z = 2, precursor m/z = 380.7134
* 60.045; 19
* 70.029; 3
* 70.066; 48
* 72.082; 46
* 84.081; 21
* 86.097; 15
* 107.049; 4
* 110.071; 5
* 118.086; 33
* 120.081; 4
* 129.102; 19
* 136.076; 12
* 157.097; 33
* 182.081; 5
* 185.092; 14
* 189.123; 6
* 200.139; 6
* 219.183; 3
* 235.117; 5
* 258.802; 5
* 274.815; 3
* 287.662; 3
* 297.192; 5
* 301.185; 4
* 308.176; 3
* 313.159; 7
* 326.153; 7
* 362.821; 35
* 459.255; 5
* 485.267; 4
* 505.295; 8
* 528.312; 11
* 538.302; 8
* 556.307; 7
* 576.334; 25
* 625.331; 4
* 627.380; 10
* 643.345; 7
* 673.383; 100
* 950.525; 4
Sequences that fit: {"SPAKTSAV": "confident"}
PTMs: none
Elemental formula: C32H57N9O12
Monoisotopic mass: 759.4127 Da
Error: -0.6 ppm
Intensity explained: 69%
Bond coverage: 6 of 7
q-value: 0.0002
Source protein: MAPK-interacting and spindle-stabilizing protein-like (MAPK1IP1L, Q8NDC0)
Protein positions: 15-22
Organism: Homo sapiens
Residues whose order the peaks leave open: K4-T5
Peaks accounted for:
* 60.045; 19 = a1
* 70.029; 3 = ?
* 70.066; 48 = Imm-P
* 72.082; 46 = Imm-V
* 84.081; 21 = Imm-K-NH3
* 86.097; 15 = ?
* 107.049; 4 = ?
* 110.071; 5 = ?
* 118.086; 33 = y1
* 120.081; 4 = ?
* 129.102; 19 = ?
* 136.076; 12 = ?
* 157.097; 33 = a2
* 182.081; 5 = ?
* 185.092; 14 = b2
* 189.123; 6 = y2
* 200.139; 6 = AK internal
* 219.183; 3 = ?
* 235.117; 5 = ?
* 258.802; 5 = ?
* 274.815; 3 = ?
* 287.662; 3 = ?
* 297.192; 5 = PAK internal
* 301.185; 4 = AKT internal
* 308.176; 3 = ?
* 313.159; 7 = ?
* 326.153; 7 = ?
* 362.821; 35 = ?
* 459.255; 5 = ?
* 485.267; 4 = b5
* 505.295; 8 = y5
* 528.312; 11 = ?
* 538.302; 8 = ?
* 556.307; 7 = PAKTSA internal
* 576.334; 25 = y6
* 625.331; 4 = b7-H2O
* 627.380; 10 = ?
* 643.345; 7 = b7
* 673.383; 100 = y7
* 950.525; 4 = ?

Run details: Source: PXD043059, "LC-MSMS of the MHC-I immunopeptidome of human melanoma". Derived from Homo sapiens. Sample details: extract: MHC class I immunoprecipitated peptides. There was no protease digestion in this experiment. MS/MS acquired on orbitrap.